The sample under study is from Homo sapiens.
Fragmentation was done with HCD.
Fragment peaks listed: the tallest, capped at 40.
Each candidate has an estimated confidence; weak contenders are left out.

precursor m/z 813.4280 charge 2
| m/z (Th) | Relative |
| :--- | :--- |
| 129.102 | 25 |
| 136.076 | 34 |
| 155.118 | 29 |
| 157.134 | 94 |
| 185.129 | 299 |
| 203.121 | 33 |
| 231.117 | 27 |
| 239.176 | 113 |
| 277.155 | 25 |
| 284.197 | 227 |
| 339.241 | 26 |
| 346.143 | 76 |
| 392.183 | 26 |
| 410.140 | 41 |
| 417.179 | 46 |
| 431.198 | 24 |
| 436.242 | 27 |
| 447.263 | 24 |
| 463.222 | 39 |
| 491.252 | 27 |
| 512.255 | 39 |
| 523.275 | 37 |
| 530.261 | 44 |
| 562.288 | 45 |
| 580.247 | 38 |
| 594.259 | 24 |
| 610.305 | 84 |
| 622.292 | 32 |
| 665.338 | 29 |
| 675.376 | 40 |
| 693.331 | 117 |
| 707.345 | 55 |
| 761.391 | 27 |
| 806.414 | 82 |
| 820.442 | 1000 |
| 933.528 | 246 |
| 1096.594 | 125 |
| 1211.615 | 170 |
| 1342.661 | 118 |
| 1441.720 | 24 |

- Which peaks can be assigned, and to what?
  129.10 (y1-H2O), 136.08 (imm Y), 157.13 (a2), 185.13 (b2), 203.12 (VM-CO internal), 231.12 (VM internal), 277.16 (YL internal), 284.20 (b3), 346.14 (VMD internal), 392.18 (DYL internal), 410.14 (MDY internal), 417.18 (AVMD internal), 436.24 (y4), 512.26 (b5-H2O), 523.28 (y5), 530.26 (b5), 610.31 (y6), 665.34 (a6), 693.33 (b6), 806.41 (b7), 820.44 (y8), 933.53 (y9), 1096.59 (y10), 1211.62 (y11), 1342.66 (y12), 1441.72 (y13)

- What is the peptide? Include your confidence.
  {"IAVMDYLPISSTSTK": "99%"}

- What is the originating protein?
  Inactive phospholipase D5 (PLD5, Q8N7P1), residues 342 to 356.

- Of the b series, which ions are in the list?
  b2, b3, b5, b6 and b7.

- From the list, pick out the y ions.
  y4, y5, y6, y8, y9, y10, y11, y12 and y13.

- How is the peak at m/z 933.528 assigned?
  m/z 933.528 is assigned as y9, that is, the last 9 residues (LPISSTSTK), charge 1+.